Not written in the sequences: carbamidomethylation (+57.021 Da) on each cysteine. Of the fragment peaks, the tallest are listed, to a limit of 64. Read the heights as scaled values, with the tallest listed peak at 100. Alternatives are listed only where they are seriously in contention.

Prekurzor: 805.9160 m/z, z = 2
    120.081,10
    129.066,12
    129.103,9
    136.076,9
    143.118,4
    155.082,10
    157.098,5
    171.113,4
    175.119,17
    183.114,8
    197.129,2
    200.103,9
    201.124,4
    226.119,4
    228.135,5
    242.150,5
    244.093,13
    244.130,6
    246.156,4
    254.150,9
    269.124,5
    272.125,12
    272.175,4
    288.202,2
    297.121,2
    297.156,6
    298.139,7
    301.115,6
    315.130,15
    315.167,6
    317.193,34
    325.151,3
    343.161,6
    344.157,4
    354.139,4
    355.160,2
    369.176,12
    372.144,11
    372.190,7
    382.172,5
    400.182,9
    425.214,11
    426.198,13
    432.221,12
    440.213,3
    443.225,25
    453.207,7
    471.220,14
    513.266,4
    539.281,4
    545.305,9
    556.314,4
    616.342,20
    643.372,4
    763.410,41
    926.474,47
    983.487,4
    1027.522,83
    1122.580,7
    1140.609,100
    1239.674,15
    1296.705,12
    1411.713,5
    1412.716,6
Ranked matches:
- AGADGVLTYFALDAAR [confident]
Mods: none
Elemental formula: C72H111N19O23
Precursor error: +4.6 ppm
Cleavages seen: 14 of 15
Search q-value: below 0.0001
Observed mass: 1609.817 Da
Ions assigned:
120.081 immonium F
129.066 b2
129.103 int(GV-CO)
136.076 immonium Y
157.098 int(GV)
175.119 y1
200.103 b3
244.093 int(GAD)
246.156 y2
272.125 int(DGV)
297.121 b4-H2O
301.115 int(GADG)
315.130 b4
317.193 y3
343.161 int(ADGV)
354.139 b5-H2O
432.221 y4
443.225 a6
453.207 b6-H2O
471.220 b6
545.305 y5
616.342 y6
763.410 y7
926.474 y8
1027.522 y9
1140.609 y10
1239.674 y11
1296.705 y12
1411.713 y13
1412.716 y13 13C

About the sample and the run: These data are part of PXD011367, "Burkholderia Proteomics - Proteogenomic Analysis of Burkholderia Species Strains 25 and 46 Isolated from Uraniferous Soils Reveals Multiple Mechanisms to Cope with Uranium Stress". Sampled organism(s): Burkholderia sp. H5.7(2011). Digestion of the proteins employed trypsin. The data come from Q Exactive.